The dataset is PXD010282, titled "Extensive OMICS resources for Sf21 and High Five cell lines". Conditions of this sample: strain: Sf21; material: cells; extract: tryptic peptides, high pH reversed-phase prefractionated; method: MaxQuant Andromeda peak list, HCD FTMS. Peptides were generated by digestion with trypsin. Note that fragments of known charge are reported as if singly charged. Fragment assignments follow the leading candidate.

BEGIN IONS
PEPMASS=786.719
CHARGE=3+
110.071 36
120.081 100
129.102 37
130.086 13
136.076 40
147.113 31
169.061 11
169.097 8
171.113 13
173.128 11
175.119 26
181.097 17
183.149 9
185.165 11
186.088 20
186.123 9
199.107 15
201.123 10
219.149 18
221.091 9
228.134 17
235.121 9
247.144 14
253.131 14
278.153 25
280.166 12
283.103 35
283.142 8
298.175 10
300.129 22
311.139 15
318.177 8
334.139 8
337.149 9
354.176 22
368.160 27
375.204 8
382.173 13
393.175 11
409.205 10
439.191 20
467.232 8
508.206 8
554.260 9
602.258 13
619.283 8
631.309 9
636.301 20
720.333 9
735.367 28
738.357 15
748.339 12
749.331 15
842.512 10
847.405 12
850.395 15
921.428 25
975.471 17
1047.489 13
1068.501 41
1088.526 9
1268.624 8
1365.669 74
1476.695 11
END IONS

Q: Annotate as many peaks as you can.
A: 147.113 = y1, 278.153 = y2, 393.175 = y3, 508.206 = y4, 636.301 = y5, 735.367 = y6, 850.395 = y7, 921.428 = y8, 1068.501 = y9, 1268.624 = y11, 1365.669 = y12, 186.088 = b2, 300.129 = b3, 619.283 = b6, 129.102 = y1-H2O, 130.086 = y1-NH3, 1476.695 = y13-NH3, 738.357 = y13-H2O 2+, 169.061 = b2-NH3, 283.103 = b3-NH3, 382.173 = b4-NH3, 439.191 = b5-NH3, 602.258 = b6-NH3, 748.339 = b7-H2O, 749.331 = b7-NH3, 847.405 = b8-H2O, 975.471 = b9-H2O, 171.113 = internal PT-CO, 173.128 = internal TV-CO, 181.097 = internal PT-H2O, 199.107 = internal PT, 201.123 = internal TV, 219.149 = internal FV-CO, 221.091 = internal GY, 228.134 = internal VQ, 247.144 = internal FV, 280.166 = internal PTV-H2O, 283.142 = internal YF-CO, 298.175 = internal PTV, 311.139 = internal YF, 334.139 = internal FAD, 368.160 = internal GYF, 375.204 = internal FVQ, 467.232 = internal VGYF, 631.309 = internal PTVFAD, 120.081 = imm F, 136.076 = imm Y

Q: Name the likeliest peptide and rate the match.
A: {"QGNVGYFVQPTVFADVKDDMK": "firm, 99%"}

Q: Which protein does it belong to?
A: SFRICE_004313 (SFRICE_004313, A0A2H1VID4, Spodoptera frugiperda), residues 361 to 381; it is shared, with other genes numbering 1.

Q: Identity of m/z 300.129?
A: Ion b3 is the peak at m/z 300.129: the first 3 residues (QGN), charge 1+.